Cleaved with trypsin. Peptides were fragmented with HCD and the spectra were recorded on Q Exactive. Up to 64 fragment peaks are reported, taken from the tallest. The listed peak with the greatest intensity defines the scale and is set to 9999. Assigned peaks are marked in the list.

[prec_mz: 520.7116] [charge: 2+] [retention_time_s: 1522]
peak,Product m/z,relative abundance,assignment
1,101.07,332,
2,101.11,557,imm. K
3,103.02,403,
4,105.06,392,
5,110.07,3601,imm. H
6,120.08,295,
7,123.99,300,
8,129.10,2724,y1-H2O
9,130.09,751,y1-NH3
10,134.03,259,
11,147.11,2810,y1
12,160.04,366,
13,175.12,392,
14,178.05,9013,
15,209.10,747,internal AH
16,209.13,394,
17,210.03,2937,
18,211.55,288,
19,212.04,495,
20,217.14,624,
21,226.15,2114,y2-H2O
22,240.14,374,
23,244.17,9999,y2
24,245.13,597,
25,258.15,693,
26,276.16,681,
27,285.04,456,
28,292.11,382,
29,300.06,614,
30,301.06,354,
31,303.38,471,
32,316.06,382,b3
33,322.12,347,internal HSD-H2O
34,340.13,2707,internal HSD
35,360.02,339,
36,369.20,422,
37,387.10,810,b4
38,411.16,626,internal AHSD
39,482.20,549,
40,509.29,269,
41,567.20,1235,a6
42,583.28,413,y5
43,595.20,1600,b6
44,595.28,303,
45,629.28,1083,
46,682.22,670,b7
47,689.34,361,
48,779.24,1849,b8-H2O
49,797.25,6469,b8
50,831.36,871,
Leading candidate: C(+39.99)GDAAHSDPK (tentative)
Observed mass: 1039.409 Da